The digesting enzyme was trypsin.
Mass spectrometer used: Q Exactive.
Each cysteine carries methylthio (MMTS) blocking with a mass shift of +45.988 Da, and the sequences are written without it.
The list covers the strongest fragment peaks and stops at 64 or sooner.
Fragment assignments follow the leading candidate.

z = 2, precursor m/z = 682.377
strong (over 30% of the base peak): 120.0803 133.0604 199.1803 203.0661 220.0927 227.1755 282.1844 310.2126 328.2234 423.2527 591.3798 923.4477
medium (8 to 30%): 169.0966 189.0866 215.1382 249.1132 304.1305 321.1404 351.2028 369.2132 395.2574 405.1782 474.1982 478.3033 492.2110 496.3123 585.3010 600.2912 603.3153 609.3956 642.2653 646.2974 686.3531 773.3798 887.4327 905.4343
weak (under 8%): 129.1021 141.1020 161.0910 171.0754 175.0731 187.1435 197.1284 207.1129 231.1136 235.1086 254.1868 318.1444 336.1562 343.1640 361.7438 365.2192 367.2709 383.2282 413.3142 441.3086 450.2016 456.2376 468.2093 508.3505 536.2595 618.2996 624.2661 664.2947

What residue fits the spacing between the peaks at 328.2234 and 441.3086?
Gap: 113.0852 | Match: leucine or isoleucine (L/I) | Residue mass: 113.0841

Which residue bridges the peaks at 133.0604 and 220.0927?
The distance between the peaks is 87.0323, which fits the residue mass of serine (S), 87.0320.

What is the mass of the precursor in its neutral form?
Neutral mass: 1362.739 Da; formula: (m/z − 1.00728) × 2.

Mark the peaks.
133.0604 → y1+
310.2126 → b3-H2O+
220.0927 → y2+
199.1803 → a2+
328.2234 → b3+
227.1755 → b2+
203.0661 → y2-NH3+
120.0803 → Imm-F
923.4477 → y9+
321.1404 → y3+
169.0966 → int. PA
609.3956 → b6+
369.2132 → int. PAIS
189.0866 → int. TS
603.3153 → int. PAISSF
905.4343 → y9-H2O+
215.1382 → int. IT
318.1444 → int. SFT-H2O
624.2661 → y6-H2O+
383.2282 → int. TLPA
187.1435 → int. IT-CO
336.1562 → int. SFT
441.3086 → b4+
197.1284 → int. IT-H2O
171.0754 → int. TS-H2O
413.3142 → a4+
207.1129 → int. SF-CO
468.2093 → y4+
450.2016 → y4-H2O+
161.0910 → int. TS-CO
141.1020 → int. PA-CO
175.0731 → int. SS
235.1086 → int. SF

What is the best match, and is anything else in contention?
- LITLPAISSFTSN [99%]

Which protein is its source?
Cell wall mannoprotein PST1 (PST1, Q12355), residues 126 to 138.